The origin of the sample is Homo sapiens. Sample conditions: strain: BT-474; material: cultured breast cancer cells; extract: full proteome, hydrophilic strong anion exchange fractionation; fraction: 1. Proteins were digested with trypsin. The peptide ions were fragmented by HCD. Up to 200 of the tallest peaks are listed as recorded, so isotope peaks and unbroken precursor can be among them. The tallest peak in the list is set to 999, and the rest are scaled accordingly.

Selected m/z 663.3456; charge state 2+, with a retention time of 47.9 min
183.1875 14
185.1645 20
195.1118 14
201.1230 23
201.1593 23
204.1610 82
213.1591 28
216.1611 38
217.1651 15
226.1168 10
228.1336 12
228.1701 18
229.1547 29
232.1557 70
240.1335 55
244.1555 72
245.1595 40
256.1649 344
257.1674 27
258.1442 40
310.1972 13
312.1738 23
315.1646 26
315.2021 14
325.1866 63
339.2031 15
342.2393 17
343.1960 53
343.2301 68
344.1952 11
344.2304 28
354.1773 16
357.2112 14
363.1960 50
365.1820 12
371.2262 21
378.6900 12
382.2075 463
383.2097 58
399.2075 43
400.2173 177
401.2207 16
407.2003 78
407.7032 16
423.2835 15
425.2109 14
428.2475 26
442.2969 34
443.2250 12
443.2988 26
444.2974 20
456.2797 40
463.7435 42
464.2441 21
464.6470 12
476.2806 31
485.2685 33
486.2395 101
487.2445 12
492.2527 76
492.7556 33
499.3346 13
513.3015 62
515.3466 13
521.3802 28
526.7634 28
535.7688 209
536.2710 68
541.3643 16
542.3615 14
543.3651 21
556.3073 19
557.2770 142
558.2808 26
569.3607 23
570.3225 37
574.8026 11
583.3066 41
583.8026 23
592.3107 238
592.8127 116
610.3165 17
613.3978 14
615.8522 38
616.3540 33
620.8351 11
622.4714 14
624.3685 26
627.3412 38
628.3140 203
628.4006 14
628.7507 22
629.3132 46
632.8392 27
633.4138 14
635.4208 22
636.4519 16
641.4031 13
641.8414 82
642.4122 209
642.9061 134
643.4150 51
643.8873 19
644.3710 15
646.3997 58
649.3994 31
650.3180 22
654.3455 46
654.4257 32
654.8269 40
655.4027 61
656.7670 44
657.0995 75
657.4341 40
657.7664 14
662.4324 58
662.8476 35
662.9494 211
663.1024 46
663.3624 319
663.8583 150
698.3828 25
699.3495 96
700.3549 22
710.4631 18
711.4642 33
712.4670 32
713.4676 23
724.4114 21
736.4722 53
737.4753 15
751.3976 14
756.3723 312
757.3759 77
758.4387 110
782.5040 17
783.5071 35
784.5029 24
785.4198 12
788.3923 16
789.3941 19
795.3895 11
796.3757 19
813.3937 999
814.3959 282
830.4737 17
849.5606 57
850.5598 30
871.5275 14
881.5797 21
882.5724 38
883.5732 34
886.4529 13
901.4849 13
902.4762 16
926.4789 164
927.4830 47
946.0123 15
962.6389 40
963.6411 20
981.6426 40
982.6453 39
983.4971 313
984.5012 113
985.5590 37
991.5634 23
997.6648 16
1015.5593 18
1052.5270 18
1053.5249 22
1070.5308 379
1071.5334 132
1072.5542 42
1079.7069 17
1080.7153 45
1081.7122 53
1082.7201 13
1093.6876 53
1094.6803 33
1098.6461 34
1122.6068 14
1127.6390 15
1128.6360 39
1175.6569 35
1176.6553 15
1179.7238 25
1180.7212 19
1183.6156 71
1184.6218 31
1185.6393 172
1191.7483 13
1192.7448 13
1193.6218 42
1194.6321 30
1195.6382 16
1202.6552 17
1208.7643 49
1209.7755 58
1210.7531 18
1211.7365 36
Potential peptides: {"(+43.01)-VLSGLGGAAASSHR": "99%"}
Formula: C54H92N20O19 | Bonds covered: 12 of 13 | Measured neutral mass: 1324.677 Da | Order not shown by the fragments: H13-R14
Labelled peaks: 312.1738: y2 +HR, 399.2075: y3 +S, 486.2395: y4 +S, 557.2770: y5 +A, 628.3140: y6 +A, 699.3495: y7 +A, 756.3723: y8 +G, 378.6900: y8^2, 813.3937: y9 +G, 407.2003: y9^2, 926.4789: y10 +L, 463.7435: y10^2, 983.4971: y11 +G, 492.2527: y11^2, 1070.5308: y12 +S, 535.7688: y12^2, 1183.6156: y13 +L, 592.3107: y13^2, 256.1649: b2 +(+43.01)-VL, 343.1960: b3 +S, 400.2173: b4 +G, 513.3015: b5 +L, 570.3225: b6 +G, 627.3412: b7 +G, 698.3828: b8 +A, 795.3895: y9-H2O, 1052.5270: y12-H2O, 526.7634: y12-H2O^2, 583.3066: y13-H2O^2, 325.1866: b3-H2O, 382.2075: b4-H2O, 228.1701: a2, 315.2021: a3, 654.3455: precursor-H2O^2, 201.1230: int(LS), 228.1336: int(GLG), 240.1335: int(LSG-H2O), 258.1442: int(LSG), 315.1646: int(SGLG), 371.2262: int(LSGL), 257.1674: b2 13C, 383.2097: b4-H2O 13C, 401.2207: b4 13C, 407.7032: y9^2 13C, 464.2441: y10^2 13C, 487.2445: y4 13C, 492.7556: y11^2 13C, 536.2710: y12^2 13C, 558.2808: y5 13C, 592.8127: y13^2 13C, 629.3132: y6 13C, 700.3549: y7 13C, 757.3759: y8 13C, 814.3959: y9 13C, 927.4830: y10 13C, 984.5012: y11 13C, 1053.5249: y12-H2O 13C, 1071.5334: y12 13C, 1184.6218: y13 13C